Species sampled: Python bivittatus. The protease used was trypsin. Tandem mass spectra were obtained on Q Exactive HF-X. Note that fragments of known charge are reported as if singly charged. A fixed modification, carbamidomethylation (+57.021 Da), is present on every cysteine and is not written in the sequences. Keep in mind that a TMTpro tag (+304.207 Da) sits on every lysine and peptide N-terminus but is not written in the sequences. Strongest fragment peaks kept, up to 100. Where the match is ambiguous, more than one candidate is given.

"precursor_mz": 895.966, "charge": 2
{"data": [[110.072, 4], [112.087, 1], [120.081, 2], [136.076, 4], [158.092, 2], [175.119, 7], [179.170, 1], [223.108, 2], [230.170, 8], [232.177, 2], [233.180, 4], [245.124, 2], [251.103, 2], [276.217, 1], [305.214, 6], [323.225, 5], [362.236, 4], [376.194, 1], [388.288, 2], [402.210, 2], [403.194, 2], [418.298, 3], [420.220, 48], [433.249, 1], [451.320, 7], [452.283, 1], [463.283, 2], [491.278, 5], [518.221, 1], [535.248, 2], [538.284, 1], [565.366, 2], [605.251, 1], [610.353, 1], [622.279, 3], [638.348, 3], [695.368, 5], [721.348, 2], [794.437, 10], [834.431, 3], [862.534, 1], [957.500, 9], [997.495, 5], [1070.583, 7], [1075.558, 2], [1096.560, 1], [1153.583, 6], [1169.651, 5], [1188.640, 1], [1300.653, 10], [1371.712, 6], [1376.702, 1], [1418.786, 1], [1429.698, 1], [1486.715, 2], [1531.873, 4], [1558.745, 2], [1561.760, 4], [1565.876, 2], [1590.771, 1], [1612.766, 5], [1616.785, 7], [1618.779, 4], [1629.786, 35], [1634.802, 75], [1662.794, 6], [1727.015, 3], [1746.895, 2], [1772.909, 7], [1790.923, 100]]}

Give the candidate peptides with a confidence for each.
GEFGVYLVSDGTSR
Reliability: 99%

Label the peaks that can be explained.
112.087,R-NH3 immonium
120.081,F immonium
136.076,Y immonium
158.092,y1-NH3
175.119,y1
245.124,y2-NH3
305.214,whole tag
362.236,b1
402.210,y4-H2O
403.194,y4-NH3
420.220,y4
463.283,a2
491.278,b2
518.221,y5-NH3
535.248,y5
605.251,y6-NH3
610.353,a3
622.279,y6
638.348,b3
695.368,b4
721.348,y7
794.437,b5
834.431,y8
957.500,b6
997.495,y9
1070.583,b7
1096.560,y10
1153.583,y11
1169.651,b8
1300.653,y12
1371.712,b10
1429.698,y13
1790.923,precursor

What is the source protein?
NADH dehydrogenase [ubiquinone] iron-sulfur protein 2, mitochondrial (NDUFS2, A0A9F2KV97), residues 400 to 413.